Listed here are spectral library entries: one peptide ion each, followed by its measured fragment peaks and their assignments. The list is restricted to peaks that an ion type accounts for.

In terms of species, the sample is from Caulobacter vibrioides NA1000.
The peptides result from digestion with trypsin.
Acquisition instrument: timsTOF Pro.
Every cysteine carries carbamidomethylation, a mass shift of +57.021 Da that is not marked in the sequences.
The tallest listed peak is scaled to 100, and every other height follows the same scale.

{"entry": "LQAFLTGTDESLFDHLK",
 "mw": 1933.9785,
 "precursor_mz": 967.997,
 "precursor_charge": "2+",
 "peaks": [[242.149, 15.5, "b2"], [313.188, 19.0, "b3"], [432.262, 2.7, "a4"], [460.260, 7.9, "b4"], [545.345, 4.3, "a5"], [573.338, 3.6, "b5"], [646.394, 2.6, "a6"], [674.388, 7.7, "b6"], [681.830, 3.8, "y12^2"], [731.402, 3.4, "b7"], [772.429, 3.5, "y6"], [847.415, 2.7, "y15^2"], [988.509, 5.8, "y8"], [1146.531, 3.4, "b11-NH3"], [1163.565, 4.1, "b11"], [1204.580, 3.0, "y10"], [1261.624, 10.0, "y11"], [1345.641, 3.5, "y12-NH3"], [1362.667, 8.2, "y12"], [1934.986, 100.0, "p"]]}
Probability correct: 99%

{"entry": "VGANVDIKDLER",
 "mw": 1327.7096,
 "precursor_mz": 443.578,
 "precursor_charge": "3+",
 "peaks": [[304.158, 12.4, "y2"], [322.175, 14.2, "y5-NH3^2"], [330.690, 12.6, "y5^2"], [357.214, 10.9, "int. DIK"], [387.234, 25.0, "y6^2"], [417.250, 62.2, "y3"], [494.283, 14.4, "y8^2"], [532.276, 75.2, "y4"], [551.296, 10.8, "y9^2"], [606.814, 15.5, "y11-NH3^2"], [615.332, 17.0, "y11^2"], [660.364, 72.5, "y5"], [773.451, 34.5, "y6"], [888.480, 100.0, "y7"], [987.551, 28.5, "y8"], [1101.599, 11.7, "y9"]]}
Probability correct: 99%

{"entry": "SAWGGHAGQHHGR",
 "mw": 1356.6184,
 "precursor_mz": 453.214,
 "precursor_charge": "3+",
 "peaks": [[232.141, 31.5, "y2"], [352.171, 10.8, "y3-NH3"], [369.203, 50.6, "y3"], [478.732, 13.2, "y9^2"], [506.260, 30.0, "y4"], [591.768, 10.3, "y11-NH3^2"], [691.341, 80.1, "y6"], [762.378, 58.4, "y7"], [899.436, 45.0, "y8"], [1013.483, 100.0, "y10"]]}
Probability correct: 99%